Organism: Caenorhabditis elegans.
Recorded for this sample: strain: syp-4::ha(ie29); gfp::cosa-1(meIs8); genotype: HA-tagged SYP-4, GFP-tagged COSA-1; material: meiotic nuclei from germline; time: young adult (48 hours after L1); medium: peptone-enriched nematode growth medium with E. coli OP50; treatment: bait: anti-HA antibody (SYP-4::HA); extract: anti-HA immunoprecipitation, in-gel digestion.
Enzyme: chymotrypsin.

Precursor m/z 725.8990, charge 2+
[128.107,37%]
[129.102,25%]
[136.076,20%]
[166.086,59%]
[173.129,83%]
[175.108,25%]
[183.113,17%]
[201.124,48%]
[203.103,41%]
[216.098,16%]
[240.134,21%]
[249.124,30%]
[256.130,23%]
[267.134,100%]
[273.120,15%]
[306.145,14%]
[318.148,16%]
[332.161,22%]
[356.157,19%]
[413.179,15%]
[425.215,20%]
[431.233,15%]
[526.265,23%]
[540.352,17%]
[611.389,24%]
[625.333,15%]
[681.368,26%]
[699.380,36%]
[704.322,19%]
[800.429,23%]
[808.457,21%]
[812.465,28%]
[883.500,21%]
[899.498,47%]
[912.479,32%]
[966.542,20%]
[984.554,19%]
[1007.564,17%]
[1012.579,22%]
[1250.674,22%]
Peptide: VTGGGTGIGKAIATTF
Assignment confidence: 45%
Other contenders: VTGGGTGLGKAIATTF (prob. 45%)
Peaks accounted for for the first candidate:
166.086,y(1)
267.134,y(2)
808.457,y(8)
1250.674,y(14)
201.124,b(2)
899.498,b(11)
1012.579,b(12)
249.124,y(2)-H2O
183.113,b(2)-H2O
240.134,b(3)-H2O
625.333,b(8)-H2O
173.129,a(2)
175.108,internal TT-CO
203.103,internal TT
216.098,internal TGG
273.120,internal TGGG